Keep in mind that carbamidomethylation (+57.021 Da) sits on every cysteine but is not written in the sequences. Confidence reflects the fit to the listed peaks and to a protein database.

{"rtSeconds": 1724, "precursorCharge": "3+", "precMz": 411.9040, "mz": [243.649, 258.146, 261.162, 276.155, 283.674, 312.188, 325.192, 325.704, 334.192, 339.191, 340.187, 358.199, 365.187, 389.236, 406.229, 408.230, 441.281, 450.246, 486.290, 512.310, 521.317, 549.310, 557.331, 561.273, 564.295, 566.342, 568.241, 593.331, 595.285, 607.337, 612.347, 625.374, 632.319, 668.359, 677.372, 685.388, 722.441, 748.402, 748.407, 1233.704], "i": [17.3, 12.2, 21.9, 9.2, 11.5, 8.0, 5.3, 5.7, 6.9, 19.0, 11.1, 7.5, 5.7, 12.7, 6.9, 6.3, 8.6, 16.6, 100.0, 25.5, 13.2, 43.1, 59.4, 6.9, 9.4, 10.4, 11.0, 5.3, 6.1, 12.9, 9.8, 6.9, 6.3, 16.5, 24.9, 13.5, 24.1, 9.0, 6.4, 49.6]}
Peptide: LAHAGVQAPLEK [very strong, 99%]
Calculated mass: 1232.6877 Da
Precursor error: +2.0 ppm
Taxon: Oncorhynchus mykiss
Fragment annotation:
y4^2	243.649
y2-H2O	258.146
y2	276.155
y6-H2O^2	334.192
b7^2	339.191
int(PLE)	340.187
y3	389.236
prec-NH3^3	406.229
b5	450.246
y4	486.290
a6	521.317
b6	549.310
y5	557.331
y6-NH3	668.359
b7	677.372
y6	685.388
b8	748.407

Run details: Species: Oncorhynchus mykiss. Digestion was done with trypsin. The spectra were recorded on TripleTOF 5600.